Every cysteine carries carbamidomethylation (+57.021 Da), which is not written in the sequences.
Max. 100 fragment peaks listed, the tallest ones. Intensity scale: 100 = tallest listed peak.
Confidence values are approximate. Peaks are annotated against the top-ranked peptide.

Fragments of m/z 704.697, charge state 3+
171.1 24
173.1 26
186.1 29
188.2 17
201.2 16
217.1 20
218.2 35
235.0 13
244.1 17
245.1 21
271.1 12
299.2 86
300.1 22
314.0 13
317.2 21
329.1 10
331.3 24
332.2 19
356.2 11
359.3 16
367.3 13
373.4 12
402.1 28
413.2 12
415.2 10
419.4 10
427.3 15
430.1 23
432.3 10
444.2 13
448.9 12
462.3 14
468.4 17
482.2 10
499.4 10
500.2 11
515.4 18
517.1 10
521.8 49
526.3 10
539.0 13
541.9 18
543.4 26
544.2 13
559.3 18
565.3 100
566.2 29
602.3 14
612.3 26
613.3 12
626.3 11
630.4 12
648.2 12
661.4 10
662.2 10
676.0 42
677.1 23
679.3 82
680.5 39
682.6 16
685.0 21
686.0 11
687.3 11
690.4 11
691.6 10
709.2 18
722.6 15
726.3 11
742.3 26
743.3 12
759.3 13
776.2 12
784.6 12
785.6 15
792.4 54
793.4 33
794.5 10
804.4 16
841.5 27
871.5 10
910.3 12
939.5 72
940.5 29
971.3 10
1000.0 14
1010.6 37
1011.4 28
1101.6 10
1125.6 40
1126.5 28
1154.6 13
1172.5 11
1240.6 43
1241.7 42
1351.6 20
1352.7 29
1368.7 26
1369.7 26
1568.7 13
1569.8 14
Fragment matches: 171.1 [b2], 218.2 [y2], 271.1 [a3], 299.2 [b3], 331.3 [y3], 413.2 [b4-17], 430.1 [b4], 468.4 [y4], 526.3 [b5-17], 543.4 [b5], 565.3 [y5], 566.2 [y5 iso1], 612.3 [b6-18 or y11-18^2], 630.4 [b6], 726.3 [b7-17], 742.3 [y13^2], 785.6 [y14^2], 871.5 [b8], 1000.0 [y18^2], 1101.6 [b10], 1172.5 [b11], 1369.7 [y12], 1569.8 [y14]
Match: LGQMLSIQDDAFIN(deam)PHLAK
Match confidence: very low, 35%
Other possibilities: LGQMLSIQ(deam)DDAFINPHLAK - very low, 25%; LGQMLSIQDDAFINPHLAK at M+1 - very low, 10%
Neutral mass: 2111.069 Da

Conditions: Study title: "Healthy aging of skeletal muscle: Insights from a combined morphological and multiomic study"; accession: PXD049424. Material from Homo sapiens was analysed. Experimental condition: material: skeletal muscle biopsy; clinical group: healthy (no neuromuscular disorder); extract: whole tissue protein lysate, tryptic digest. Digested with trypsin. The fragmentation method was HCD, and the measurements were made on Orbitrap Fusion Lumos. Low-resolution MS/MS; allow 0.5 m/z on fragment masses.